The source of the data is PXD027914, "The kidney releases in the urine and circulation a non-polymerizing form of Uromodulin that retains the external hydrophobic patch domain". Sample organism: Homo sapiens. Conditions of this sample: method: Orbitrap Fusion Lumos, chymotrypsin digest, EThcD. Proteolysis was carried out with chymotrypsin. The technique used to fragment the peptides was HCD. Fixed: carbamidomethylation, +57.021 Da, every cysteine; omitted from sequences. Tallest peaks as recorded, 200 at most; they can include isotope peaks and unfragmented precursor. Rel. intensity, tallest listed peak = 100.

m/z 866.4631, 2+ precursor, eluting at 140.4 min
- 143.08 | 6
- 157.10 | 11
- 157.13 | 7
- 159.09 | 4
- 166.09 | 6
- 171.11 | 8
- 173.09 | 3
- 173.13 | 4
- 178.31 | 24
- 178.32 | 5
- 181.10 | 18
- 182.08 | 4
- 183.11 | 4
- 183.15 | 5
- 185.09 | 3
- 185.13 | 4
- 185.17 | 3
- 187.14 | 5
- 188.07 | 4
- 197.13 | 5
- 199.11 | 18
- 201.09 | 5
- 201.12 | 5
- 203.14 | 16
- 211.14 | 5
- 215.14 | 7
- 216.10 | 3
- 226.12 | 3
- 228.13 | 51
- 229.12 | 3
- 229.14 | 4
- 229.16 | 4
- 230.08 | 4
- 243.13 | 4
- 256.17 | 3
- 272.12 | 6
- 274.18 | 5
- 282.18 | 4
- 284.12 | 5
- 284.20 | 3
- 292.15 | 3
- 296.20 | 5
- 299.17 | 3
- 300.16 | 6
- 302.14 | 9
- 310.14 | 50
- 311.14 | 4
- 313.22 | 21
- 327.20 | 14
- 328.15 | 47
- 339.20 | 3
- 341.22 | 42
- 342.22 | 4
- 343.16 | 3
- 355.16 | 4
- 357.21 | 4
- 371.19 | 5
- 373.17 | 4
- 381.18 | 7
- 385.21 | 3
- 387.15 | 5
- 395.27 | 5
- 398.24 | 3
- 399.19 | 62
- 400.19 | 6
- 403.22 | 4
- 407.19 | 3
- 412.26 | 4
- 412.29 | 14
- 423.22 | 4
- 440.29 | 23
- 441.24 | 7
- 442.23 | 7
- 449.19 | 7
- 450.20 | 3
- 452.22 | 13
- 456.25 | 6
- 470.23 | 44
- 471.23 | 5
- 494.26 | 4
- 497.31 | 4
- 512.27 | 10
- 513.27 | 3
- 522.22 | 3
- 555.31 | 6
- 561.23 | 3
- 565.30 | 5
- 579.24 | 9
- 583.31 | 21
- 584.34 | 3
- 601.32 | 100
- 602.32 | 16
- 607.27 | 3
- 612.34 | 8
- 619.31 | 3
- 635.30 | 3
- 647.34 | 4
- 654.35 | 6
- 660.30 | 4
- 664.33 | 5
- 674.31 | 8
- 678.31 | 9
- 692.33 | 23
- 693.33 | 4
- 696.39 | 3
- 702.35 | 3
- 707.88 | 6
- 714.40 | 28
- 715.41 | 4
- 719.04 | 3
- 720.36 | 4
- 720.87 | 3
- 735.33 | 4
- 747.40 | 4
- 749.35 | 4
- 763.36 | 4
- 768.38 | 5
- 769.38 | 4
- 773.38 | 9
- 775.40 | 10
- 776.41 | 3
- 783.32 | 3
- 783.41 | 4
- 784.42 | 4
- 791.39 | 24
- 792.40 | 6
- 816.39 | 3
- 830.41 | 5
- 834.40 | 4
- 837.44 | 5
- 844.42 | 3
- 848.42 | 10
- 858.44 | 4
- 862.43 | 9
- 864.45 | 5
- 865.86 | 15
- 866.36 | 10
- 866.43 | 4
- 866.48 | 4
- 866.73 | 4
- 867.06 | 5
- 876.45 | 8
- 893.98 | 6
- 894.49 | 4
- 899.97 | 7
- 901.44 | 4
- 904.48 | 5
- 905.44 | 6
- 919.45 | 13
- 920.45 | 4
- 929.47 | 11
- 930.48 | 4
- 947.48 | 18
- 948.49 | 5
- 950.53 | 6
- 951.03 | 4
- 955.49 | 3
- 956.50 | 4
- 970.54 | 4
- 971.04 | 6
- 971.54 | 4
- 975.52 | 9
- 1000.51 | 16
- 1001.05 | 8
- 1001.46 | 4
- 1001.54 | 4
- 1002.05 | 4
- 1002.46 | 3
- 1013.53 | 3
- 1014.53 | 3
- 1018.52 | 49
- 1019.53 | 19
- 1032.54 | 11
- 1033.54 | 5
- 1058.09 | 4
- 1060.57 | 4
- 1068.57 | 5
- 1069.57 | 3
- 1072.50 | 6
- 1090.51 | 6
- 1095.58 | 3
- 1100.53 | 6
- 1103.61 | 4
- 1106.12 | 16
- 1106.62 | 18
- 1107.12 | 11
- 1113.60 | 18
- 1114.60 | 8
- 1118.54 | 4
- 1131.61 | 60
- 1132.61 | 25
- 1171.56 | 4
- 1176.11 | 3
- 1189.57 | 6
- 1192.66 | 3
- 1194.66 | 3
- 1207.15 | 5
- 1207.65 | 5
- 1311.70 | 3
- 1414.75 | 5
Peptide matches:
1) GVAIVGN(+0.98)YTAALPTEAAL [0.99]
Modifications: deamidation on N7 | Precursor error: +1.5 ppm | Explained intensity: 52% | Bonds covered: 14 of 17 | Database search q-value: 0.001 | Species: Homo sapiens | Precursor neutral mass: 1730.912 Da
Explained peaks:
- y2 +AL, 203.14
- y3 +A, 274.18
- y4 +E, 403.22
- y6 +PT, 601.32
- y7 +L, 714.40
- b2 +GV, 157.10
- b3 +A, 228.13
- b4 +I, 341.22
- b5 +V, 440.29
- b6 +G, 497.31
- b7 +N(+0.98), 612.34
- b8 +Y, 775.40
- b9 +T, 876.45
- b10 +A, 947.48
- b11 +A, 1018.52
- b12 +L, 1131.61
- y2-H2O, 185.13
- y3-H2O, 256.17
- y4-H2O, 385.21
- y6-H2O, 583.31
- y7-H2O, 696.39
- b9-H2O, 858.44
- b10-H2O, 929.47
- b11-H2O, 1000.51
- b12-H2O, 1113.60
- b14-H2O, 1311.70
- a4, 313.22
- a5, 412.29
- a7, 584.34
- a8, 747.40
- a12, 1103.61
- internal VGN(+0.98), 272.12
- internal ALP, 282.18
- internal TEA-H2O, 284.12
- internal VAI, 284.20
- internal TEA, 302.14
- internal PTE-H2O, 310.14
- internal PTE, 328.15
- internal TAAL, 357.21
- internal TEAA, 373.17
- internal PTEA, 399.19
- internal YTAA, 407.19
- internal LPTE, 441.24
- internal PTEAA, 470.23
- b3+i, 229.14
- internal PTE-H2O+i, 311.14
- b4+i, 342.22
- internal PTEA+i, 400.19
- internal PTEAA+i, 471.23
- y6+i, 602.32
- y7+i, 715.41
- b8+i, 776.41
- b10-H2O+i, 930.48
- b10+i, 948.49
- b11+i, 1019.53
- b12-H2O+i, 1114.60
- b12+i, 1132.61